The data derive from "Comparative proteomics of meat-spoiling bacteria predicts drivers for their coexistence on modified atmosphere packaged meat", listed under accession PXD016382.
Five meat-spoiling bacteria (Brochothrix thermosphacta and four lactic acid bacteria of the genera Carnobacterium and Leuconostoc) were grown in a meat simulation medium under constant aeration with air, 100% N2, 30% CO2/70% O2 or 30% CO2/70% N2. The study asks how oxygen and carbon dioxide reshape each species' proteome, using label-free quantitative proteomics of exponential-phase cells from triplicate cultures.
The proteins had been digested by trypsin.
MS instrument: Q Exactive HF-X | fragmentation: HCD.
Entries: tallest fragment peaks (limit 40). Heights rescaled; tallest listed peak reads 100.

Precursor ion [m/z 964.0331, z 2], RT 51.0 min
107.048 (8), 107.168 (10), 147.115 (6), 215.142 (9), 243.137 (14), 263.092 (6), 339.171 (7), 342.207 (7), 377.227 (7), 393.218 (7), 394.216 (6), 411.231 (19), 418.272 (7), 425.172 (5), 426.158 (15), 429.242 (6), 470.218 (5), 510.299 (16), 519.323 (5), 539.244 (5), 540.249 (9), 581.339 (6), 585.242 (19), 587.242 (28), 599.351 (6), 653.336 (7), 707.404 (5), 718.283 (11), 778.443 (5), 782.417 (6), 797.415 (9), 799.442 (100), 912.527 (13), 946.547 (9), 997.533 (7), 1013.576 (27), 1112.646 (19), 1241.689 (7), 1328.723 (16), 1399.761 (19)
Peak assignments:
| m/z | ion |
|---|---|
| 147.12 | y1 +K |
| 799.44 | y7 |
| 912.53 | y8 +I |
| 1013.58 | y9 +T |
| 1112.65 | y10 +V |
| 1241.69 | y11 +E |
| 1328.72 | y12 +S |
| 1399.76 | y13 +A |
| 243.14 | b2 +EI |
| 342.21 | b3 +V |
| 429.24 | b4 +S |
| 599.35 | b6 +VA |
| 782.42 | y7-17 |
| 411.23 | b4-18 |
| 510.30 | b5-18 |
| 581.34 | b6-18 |
| 797.42 | b8-18 |
| 997.53 | b10-18 |
| 215.14 | a2 |
| 540.25 | int(PANQE) |
| 653.34 | int(PANQEI) |
Sequence: EIVSVASEVTIPANQEIK (secure)
PTMs: none
Share of listed intensity explained: 66%
Cleavages seen: 11 of 17
Measured neutral mass: 1926.052 Da
Order not fixed by the main ion series: E1-I2, P12-I17